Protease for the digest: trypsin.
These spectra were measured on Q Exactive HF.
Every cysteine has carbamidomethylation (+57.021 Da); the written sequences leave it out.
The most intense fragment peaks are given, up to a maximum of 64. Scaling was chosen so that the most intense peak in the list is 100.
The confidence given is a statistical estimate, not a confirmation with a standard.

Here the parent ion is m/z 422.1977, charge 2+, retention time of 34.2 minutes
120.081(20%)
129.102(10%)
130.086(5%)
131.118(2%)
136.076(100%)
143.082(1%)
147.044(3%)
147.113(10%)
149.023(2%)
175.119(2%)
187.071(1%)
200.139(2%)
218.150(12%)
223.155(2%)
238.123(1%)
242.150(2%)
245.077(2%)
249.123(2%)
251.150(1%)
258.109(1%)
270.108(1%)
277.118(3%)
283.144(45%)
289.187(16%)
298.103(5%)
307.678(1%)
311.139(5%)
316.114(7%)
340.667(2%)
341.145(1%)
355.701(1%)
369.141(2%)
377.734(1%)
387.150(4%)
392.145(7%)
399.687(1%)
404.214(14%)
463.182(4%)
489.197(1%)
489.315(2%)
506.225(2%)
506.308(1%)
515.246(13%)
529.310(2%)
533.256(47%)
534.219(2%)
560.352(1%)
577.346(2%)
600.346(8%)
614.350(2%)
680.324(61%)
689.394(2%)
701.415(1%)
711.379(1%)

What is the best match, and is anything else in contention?
  YFEDAAK (0.99)

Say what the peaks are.
imm(F) 120.081, y1-H2O 129.102, y1-NH3 130.086, imm(Y) 136.076, internal AA 143.082, y1 147.113, internal DA 187.071, y2-H2O 200.139, y2 218.150, internal ED 245.077, internal FE-CO 249.123, internal DAA 258.109, internal FE 277.118, a2 283.144, y3 289.187, internal EDA-H2O 298.103, b2 311.139, internal EDA 316.114, y6^2 340.667, internal EDAA 387.150, internal FED 392.145, y4 404.214, internal FEDA 463.182, y5-H2O 515.246, y5 533.256, y6 680.324

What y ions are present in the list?
y1, y2, y3, y4, y5 and y6.

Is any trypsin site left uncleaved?
The peptide contains none.

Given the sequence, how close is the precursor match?
Compared with the calculated m/z (422.1978), the error amounts to -0.2 ppm.

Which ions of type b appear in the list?
b2.